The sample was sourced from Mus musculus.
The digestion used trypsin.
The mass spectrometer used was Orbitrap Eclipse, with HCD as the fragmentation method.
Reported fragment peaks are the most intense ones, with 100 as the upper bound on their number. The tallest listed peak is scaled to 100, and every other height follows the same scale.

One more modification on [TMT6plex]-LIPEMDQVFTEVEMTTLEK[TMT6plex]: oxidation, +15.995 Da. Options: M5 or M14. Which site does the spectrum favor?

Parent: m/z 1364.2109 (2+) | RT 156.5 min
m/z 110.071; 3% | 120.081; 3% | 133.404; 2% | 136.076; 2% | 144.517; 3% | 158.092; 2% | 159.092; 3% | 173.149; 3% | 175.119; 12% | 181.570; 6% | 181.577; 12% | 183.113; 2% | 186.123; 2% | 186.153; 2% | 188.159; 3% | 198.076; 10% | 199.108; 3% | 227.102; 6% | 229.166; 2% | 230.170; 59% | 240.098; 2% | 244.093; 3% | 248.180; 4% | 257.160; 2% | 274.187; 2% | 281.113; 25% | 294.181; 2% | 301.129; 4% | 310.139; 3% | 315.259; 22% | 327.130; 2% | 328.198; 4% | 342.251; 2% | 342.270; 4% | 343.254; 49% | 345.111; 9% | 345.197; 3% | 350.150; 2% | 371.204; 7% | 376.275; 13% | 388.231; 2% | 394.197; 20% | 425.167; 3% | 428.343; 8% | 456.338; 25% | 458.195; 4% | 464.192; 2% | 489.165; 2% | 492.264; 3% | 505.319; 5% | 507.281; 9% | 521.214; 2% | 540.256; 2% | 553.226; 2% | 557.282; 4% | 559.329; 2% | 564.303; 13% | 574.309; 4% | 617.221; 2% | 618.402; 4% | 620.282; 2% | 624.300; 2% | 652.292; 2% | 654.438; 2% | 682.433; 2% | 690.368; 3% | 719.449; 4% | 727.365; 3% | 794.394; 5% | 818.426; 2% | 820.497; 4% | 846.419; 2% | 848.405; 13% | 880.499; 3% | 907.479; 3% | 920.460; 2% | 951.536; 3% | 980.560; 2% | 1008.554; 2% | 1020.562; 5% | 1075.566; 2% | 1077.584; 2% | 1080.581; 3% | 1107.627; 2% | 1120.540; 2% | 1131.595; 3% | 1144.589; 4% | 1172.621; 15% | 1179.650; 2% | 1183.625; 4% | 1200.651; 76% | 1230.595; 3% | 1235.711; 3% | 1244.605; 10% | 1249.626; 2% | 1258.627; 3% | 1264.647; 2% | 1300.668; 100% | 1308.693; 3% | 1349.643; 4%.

Modified at M5: [TMT6plex]-LIPEM[Oxidation]DQVFTEVEMTTLEK[TMT6plex]. The assignment to M5 agrees with y6 at 951.536, y7 at 1080.581 and y9 at 1308.693, while the assignment to M14 does not.

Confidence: very strong, 99%
Marked peaks: y1 at 376.275; y2 at 505.319; y3 at 618.402; y4 at 719.449; y5 at 820.497; y6 at 951.536; y7 at 1080.581; y8 at 1179.650; y9 at 1308.693; b1 at 343.254; b2 at 456.338; b4 at 682.433; b6-CH4SO at 880.499; b7-CH4SO at 1008.554; b8-CH4SO at 1107.627; a1 at 315.259; a2 at 428.343; a4 at 654.438; int(PEM[Oxidation]D) at 489.165; int(PEM[Oxidation]DQ) at 617.221; immonium F at 120.081; intact tag at 230.170